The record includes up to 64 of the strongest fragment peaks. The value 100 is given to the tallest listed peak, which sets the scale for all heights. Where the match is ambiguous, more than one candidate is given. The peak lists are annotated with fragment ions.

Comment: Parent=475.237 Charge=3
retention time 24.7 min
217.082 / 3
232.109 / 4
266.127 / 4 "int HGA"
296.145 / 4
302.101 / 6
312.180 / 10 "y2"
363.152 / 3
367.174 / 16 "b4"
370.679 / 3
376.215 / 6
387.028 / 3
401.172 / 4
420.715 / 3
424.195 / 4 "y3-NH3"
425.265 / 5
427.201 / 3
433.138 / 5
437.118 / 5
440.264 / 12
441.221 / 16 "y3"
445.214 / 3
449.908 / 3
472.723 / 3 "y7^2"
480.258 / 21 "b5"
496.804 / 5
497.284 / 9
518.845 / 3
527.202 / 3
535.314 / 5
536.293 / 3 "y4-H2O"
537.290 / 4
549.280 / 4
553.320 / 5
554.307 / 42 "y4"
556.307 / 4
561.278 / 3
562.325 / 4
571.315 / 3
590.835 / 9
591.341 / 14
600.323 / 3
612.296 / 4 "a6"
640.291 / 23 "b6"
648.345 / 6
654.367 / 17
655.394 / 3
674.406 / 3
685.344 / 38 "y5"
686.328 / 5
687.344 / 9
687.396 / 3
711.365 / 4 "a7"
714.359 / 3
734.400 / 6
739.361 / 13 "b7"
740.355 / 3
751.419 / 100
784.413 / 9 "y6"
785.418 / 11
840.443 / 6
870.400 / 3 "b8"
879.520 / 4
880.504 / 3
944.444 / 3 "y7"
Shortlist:
  THGAIC[Carbamidomethyl]VMLEHR, very high, 99%
Formula: C59H98N20O17S2
Calculated monoisotopic mass: 1422.6860 Da
Matched intensity: 39%
Backbone bonds with an ion: 7 of 11
Observed mass: 1422.689 Da
Stretches of unproven order: T1-A4, H11-R12
Probable co-eluting peptide: DEGMLKPTQLHR [z=3] - 302.101 = b3, 425.265 = y3, 433.138 = b4, 553.320 = y4, 654.367 = y5, 751.419 = y6, 879.520 = y7

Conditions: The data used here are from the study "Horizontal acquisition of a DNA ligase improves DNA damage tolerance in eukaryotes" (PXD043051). Sampled organism(s): Adineta vaga. Recorded for this sample: material: whole animal soluble protein extract. Proteins were proteolysed with trypsin. Spectra were acquired on timsTOF Pro.